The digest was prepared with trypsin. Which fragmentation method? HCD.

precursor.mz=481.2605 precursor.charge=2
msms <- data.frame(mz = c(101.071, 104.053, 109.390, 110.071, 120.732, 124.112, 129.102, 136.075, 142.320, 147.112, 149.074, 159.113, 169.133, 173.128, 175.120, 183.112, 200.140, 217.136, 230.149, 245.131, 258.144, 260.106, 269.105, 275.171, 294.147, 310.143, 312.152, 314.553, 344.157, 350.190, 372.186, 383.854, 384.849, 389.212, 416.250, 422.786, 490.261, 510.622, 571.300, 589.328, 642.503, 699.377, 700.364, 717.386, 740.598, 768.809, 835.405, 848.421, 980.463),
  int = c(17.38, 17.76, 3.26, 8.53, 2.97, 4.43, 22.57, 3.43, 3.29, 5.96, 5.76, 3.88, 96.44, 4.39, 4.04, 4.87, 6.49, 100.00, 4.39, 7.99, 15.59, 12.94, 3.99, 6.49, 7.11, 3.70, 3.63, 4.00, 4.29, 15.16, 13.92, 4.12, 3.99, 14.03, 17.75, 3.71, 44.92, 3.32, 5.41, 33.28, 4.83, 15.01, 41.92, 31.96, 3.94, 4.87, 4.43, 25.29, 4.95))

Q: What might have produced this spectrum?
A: IMQVTNQK (very high)

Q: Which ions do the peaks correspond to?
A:
Imm-Q 101.071
Imm-M 104.053
y1-H2O 129.102
y1 147.112
a2 217.136
b2 245.131
y2-NH3 258.144
internal-MQ 260.106
y2 275.171
internal-TNQ 344.157
y6-H2O++ 350.190
y3-NH3 372.186
y3 389.212
y4 490.261
y5 589.328
y6-H2O 699.377
y6-NH3 700.364
y6 717.386
y7 848.421

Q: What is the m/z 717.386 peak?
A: At m/z 717.386 the ion is y6, which denotes the last 6 residues (QVTNQK), charge 1+.

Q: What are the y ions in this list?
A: y1, y2, y3, y4, y5, y6 and y7.

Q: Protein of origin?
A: Dynein axonemal heavy chain 8 (DNAH8, Q96JB1), residues 1721 to 1728.